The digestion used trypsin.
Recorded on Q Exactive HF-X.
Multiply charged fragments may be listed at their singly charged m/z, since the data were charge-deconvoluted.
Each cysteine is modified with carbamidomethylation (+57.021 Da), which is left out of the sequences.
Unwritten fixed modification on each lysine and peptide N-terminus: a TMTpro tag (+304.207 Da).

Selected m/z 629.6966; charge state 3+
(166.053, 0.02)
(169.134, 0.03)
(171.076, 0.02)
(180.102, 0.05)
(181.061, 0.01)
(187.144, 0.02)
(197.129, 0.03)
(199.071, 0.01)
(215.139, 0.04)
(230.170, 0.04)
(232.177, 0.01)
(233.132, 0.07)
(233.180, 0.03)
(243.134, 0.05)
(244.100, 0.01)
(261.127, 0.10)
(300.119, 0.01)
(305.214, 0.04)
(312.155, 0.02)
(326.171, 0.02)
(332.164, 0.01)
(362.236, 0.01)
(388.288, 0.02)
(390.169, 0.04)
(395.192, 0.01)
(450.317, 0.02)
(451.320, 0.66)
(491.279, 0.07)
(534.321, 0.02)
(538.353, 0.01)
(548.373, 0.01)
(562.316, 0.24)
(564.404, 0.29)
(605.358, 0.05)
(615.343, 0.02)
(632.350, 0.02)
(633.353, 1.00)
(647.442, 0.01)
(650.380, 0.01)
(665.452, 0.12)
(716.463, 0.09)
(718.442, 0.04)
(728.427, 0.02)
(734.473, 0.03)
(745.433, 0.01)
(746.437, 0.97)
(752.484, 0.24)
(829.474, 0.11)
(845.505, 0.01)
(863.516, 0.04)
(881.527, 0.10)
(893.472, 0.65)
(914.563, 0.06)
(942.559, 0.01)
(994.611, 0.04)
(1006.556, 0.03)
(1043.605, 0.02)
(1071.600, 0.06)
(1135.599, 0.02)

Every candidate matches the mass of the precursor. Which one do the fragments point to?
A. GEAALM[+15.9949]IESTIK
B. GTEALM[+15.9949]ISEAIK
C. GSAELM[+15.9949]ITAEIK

A, namely GEAALM[+15.9949]IESTIK.

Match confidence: 99%
Assignments:
ion	m/z
y1	451.320
y2	564.404
y3	665.452
y4	752.484
y5	881.527
y6	994.611
b1	362.236
b2	491.279
b3	562.316
b4	633.353
b5	746.437
b6	893.472
b7	1006.556
b8	1135.599
y3-H2O	647.442
y4-H2O	734.473
y5-H2O	863.516
b4-H2O	615.343
b5-H2O	728.427
b6-CH4SO	829.474
b7-CH4SO	942.559
b8-CH4SO	1071.600
a3	534.321
a4	605.358
a5	718.442
TI-CO internal	187.144
TI-H2O internal	197.129
TI internal	215.139
LM[+15.9949]-CO internal	233.132
IE internal	243.134
LM[+15.9949] internal	261.127
ALM[+15.9949] internal	332.164
M[+15.9949]IE internal	390.169
cleaved tag	305.214